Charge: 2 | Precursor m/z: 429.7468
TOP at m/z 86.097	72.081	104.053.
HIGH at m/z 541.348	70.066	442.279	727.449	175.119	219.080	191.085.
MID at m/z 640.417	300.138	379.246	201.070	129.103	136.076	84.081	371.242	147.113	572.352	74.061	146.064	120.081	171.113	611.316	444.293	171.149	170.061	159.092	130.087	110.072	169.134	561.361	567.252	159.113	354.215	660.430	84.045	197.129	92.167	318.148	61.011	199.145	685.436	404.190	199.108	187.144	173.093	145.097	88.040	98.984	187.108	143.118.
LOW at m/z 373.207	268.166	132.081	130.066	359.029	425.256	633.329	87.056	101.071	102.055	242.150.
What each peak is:
175.119	y1
371.242	y3
442.279	y4
541.348	y5
640.417	y6
727.449	y7
219.080	b2
318.148	b3
354.215	y3-NH3
425.256	y4-NH3
201.070	b2-H2O
300.138	b3-H2O
191.085	a2
143.118	int(VA-CO)
159.113	int(SV-CO)
169.134	int(PV-CO)
171.113	int(VA)
171.149	int(VV-CO)
187.108	int(SV)
197.129	int(PV)
199.145	int(VV)
268.166	int(VAP)
70.066	Imm-P
72.081	Imm-V
104.053	Imm-M
Candidate: MSVVAPVR
ID confidence: 99%
Competing matches: none close
Molecular formula: C37H67N11O10S; Monoisotopic mass: 857.4793 Da; Backbone bonds with an ion: 6 of 7; Species: Mus musculus; Measured neutral mass: 857.479 Da; Residues whose order the peaks leave open: P6-V7

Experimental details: The sample was sourced from Mus musculus. The study tests a simple gas-curtain device (NanoBlow) that keeps contaminant ions out of the mass spectrometer inlet during nanoLC-MS. A mouse brain tryptic digest was injected repeatedly at two peptide loads to follow contaminant build-up and peptide identifications over many injections. Experimental condition: material: brain tryptic digest; dose: 100 ng peptide injected. The digest was prepared with trypsin. MS instrument: Q Exactive | fragmentation: HCD.